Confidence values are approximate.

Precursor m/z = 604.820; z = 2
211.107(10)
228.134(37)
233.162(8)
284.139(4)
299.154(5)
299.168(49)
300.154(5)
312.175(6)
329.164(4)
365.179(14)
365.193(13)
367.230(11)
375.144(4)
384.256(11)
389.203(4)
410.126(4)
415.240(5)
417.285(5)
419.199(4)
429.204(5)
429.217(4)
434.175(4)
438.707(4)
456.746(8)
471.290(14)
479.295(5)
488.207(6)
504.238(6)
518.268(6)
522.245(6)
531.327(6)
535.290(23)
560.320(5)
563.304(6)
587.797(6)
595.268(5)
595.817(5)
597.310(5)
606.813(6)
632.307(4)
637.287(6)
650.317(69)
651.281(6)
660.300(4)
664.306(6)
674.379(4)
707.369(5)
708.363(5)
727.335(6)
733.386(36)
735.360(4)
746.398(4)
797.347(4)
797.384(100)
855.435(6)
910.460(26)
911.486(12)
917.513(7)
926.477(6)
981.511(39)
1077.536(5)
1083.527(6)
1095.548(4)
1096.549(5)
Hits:
- LNALFDAVM[+15.9949]AK 0.99
Modified residues: oxidation on M9
Monoisotopic mass: 1207.6271 Da
Explained intensity: 60%
Bonds covered: 6 of 10
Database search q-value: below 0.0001
Species: Caulobacter vibrioides
Measured neutral mass: 1207.625 Da
Residues whose order the peaks leave open: A7-K11
Marked peaks:
211.11	b2-NH3
228.13	b2
299.17	b3
471.29	y5-CH4SO
518.27	y5-NH3
535.29	y5
595.82	prec-H2O++
632.31	y6-H2O
650.32	y6
733.39	y7-CH4SO
797.38	y7
910.46	y8
981.51	y9
1077.54	y10-H2O
1095.55	y10
1096.55	y10 isotope

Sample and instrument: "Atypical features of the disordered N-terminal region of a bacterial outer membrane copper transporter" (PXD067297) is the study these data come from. The sample under study is from Caulobacter vibrioides NA1000. Sample details: strain: NA1000; medium: PYE. The proteins were cleaved with trypsin. The instrument in this experiment was timsTOF Pro.